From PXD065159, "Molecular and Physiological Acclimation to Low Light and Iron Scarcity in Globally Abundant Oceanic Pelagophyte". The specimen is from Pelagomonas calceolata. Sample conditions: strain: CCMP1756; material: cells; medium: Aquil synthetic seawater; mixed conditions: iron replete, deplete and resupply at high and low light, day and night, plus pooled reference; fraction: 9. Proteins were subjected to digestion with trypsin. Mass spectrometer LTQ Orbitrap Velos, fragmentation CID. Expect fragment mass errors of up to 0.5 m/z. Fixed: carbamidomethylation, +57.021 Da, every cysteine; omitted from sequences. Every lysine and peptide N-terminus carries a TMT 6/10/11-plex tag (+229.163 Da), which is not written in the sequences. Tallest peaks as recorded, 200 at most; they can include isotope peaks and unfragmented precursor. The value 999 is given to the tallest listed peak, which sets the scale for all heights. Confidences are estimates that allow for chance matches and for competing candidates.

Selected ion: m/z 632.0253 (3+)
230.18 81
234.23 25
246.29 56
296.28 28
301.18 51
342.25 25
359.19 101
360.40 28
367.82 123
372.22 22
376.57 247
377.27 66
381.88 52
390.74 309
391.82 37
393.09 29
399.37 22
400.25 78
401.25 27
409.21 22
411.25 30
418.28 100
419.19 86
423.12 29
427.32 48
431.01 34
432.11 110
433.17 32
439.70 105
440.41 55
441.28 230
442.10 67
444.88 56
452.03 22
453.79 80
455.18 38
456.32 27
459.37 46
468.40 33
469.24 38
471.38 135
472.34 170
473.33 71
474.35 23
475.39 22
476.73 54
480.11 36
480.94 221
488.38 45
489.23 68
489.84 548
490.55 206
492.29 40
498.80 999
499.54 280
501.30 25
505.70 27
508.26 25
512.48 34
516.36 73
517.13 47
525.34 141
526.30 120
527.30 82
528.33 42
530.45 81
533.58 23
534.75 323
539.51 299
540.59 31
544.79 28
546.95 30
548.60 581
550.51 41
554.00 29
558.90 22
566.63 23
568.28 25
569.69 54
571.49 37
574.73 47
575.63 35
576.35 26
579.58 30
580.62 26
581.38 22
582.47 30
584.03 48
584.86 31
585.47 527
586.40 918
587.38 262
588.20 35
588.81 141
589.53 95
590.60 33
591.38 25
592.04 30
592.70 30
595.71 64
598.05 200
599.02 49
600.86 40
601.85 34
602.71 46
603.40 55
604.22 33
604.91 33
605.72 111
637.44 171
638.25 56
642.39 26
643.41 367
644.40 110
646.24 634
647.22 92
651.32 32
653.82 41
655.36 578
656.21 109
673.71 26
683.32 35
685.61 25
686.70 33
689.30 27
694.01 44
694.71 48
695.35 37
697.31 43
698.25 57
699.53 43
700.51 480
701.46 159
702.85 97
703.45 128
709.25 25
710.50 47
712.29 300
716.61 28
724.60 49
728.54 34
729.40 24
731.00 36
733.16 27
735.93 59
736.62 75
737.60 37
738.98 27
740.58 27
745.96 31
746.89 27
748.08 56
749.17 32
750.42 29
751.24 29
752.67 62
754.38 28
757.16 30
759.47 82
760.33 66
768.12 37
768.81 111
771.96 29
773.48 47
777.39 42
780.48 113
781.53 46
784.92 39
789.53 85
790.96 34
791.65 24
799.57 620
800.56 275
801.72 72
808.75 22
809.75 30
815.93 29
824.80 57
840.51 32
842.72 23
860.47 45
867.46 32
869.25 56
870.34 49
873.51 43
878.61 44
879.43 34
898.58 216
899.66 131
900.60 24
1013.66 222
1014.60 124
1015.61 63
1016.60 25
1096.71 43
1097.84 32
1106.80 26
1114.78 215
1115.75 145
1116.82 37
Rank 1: AVAN[Deamidated]GHTDVVDLLLAR (99%)
Elemental formula: C80[13C]4H141N22[15N]O26
Monoisotopic mass: 1893.0523 Da
Precursor error: +1.0 ppm
Share of listed intensity explained: 50%
Cleavages seen: 12 of 15
Species: Pelagomonas calceolata
Observed mass: 1893.054 Da
Fragment matches:
246.29 y2
359.19 y3
472.34 y4
585.47 y5
700.51 y6
799.57 y7
898.58 y8
1013.66 y9
1114.78 y10
418.28 y11+++
471.38 b3
586.40 b4
643.41 b5
780.48 b6
390.74 b6++
498.80 b8++
548.60 b9++
598.05 b10++
768.81 b13++
489.84 b8-H2O++
539.51 b9-H2O++
759.47 b13-H2O++
655.36 b11++ or y12++
712.29 y13++ or b12++
473.33 y4 M+1
587.38 b4 M+1
644.40 b5 M+1
701.46 y6 M+1
800.56 y7 M+1
899.66 y8 M+1
1014.60 y9 M+1
1115.75 y10 M+1